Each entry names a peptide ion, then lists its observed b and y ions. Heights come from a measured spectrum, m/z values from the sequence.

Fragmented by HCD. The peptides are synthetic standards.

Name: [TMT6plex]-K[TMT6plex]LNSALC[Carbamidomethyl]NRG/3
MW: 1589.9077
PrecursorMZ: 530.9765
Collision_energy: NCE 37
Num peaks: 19
232.140 6 y2
294.218 37 b1++
346.183 8 y3
350.760 12 b2++
407.781 39 b3++
451.297 50 b4++
486.816 100 b5++
506.214 19 y4
543.358 83 b6++
587.428 6 b1
619.298 31 y5
623.373 29 b7++
680.395 29 b8++
690.335 29 y6
777.367 39 y7
891.410 43 y8
972.624 6 b5
1004.494 44 y9
1085.708 4 b6

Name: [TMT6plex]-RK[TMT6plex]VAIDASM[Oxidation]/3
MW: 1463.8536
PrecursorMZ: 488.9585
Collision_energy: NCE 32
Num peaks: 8
166.053 22 y1
253.085 9 y2
421.802 2 b3++
457.321 4 b4++
513.863 5 b5++
571.377 100 b6++
606.895 43 b7++
650.411 40 b8++

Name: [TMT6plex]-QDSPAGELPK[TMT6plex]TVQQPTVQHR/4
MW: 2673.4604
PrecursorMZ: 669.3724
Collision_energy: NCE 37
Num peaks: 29
175.119 19 y1
312.178 7 y2
320.680 3 y5++
358.229 7 b1
369.206 20 y6++
440.236 10 y3
473.256 27 b2
539.305 10 y4
560.288 49 b3
640.353 15 y5
657.341 2 b4
728.378 30 b5
737.405 100 y6
741.422 12 b10++
775.952 2 y11++
785.399 36 b6
791.946 16 b11++
824.478 58 y12++
841.480 11 b12++
865.464 16 y7
881.020 5 y13++
905.509 13 b13++
914.442 78 b7
969.538 6 b14++
974.052 5 y15++
993.522 15 y8
1027.526 11 b8
1092.591 2 y9
1193.639 1 y10

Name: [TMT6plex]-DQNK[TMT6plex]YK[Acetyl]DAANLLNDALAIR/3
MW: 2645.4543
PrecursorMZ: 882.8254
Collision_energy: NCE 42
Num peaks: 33
175.119 60 y1
288.203 6 y2
345.197 41 b1
359.240 11 y3
472.324 8 y4
472.782 16 b4++
473.256 13 b2
543.361 100 y5
554.314 16 b5++
587.299 12 b3
639.366 17 b6++
658.388 8 y6
696.880 93 b7++
732.398 24 b8++
767.917 18 b9++
772.431 15 y7
824.938 44 b10++
881.480 12 b11++
885.515 14 y8
938.022 2 b12++
944.557 3 b4
998.599 9 y9
1030.589 2 y16++
1052.557 5 b14++
1107.620 2 b5
1112.642 9 y10
1183.679 8 y11
1254.716 21 y12
1369.743 7 y13
1392.752 3 b7
1463.789 2 b8
1539.849 2 y14
1702.912 2 y15

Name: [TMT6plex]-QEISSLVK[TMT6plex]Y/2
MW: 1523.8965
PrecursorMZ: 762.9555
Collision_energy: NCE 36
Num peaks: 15
358.229 51 b1
487.271 100 b2
539.339 73 y2
600.355 50 b3
638.407 35 y3
672.419 51 b8++
687.387 37 b4
751.492 24 y4
774.419 59 b5
838.524 33 y5
887.504 72 b6
925.556 65 y6
986.572 72 b7
1038.640 34 y7
1167.682 37 y8

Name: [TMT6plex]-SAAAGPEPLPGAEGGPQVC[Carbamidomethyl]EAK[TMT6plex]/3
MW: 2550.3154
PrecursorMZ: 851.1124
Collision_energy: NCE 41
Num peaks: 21
317.202 14 b1
376.276 41 y1
388.239 29 b2
447.313 41 y2
459.276 62 b3
530.314 67 b4
530.787 5 y7++
576.355 20 y3
587.335 100 b5
684.388 4 b6
736.386 66 y4
764.885 5 y13++
813.430 89 b7
835.455 26 y5
910.483 16 b8
963.513 4 y6
1023.567 19 b9
1060.566 12 y7
1117.587 4 y8
1174.609 7 y9
1528.763 3 y13

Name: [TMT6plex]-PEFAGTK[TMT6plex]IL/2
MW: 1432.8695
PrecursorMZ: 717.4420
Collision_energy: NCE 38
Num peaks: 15
132.102 1 y1
327.223 2 b1
456.266 77 b2
595.353 100 b7++
602.444 24 y3
603.334 46 b3
651.895 58 b8++
674.371 39 b4
703.492 12 y4
731.393 17 b5
760.513 48 y5
831.550 37 y6
832.440 13 b6
978.619 36 y7
1107.661 10 y8

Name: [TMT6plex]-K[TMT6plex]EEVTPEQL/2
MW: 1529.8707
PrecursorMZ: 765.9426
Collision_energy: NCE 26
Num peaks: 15
260.160 16 y2
389.203 2 y3
472.794 14 b4++
486.256 52 y4
523.318 48 b5++
571.845 3 b6++
587.304 10 y5
587.428 3 b1
636.366 54 b7++
700.395 100 b8++
716.471 4 b2
845.513 7 b3
944.582 18 b4
1045.629 50 b5
1271.725 8 b7

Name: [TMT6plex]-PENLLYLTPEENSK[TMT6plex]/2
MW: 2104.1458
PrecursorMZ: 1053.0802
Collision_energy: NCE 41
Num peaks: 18
327.223 2 b1
376.276 30 y1
456.266 51 b2
463.308 27 y2
570.308 100 b3
577.351 23 y3
683.393 74 b4
706.393 15 y4
796.477 61 b5
835.436 3 y5
932.489 40 y6
959.540 33 b6
1033.536 9 y7
1072.624 9 b7
1146.620 6 y8
1173.672 3 b8
1309.684 4 y9
1422.768 1 y10

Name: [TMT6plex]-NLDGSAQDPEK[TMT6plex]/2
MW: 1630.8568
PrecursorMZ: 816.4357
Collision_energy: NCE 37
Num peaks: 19
344.213 21 b1
376.276 26 y1
457.297 9 b2
505.318 4 y2
572.324 36 b3
602.371 100 y3
629.346 5 b4
716.378 10 b5
717.398 7 y4
787.415 7 b6
845.457 3 y5
915.473 7 b7
916.494 4 y6
1003.526 1 y7
1030.500 41 b8
1060.547 8 y8
1175.574 3 y9
1256.596 2 b10
1288.658 2 y10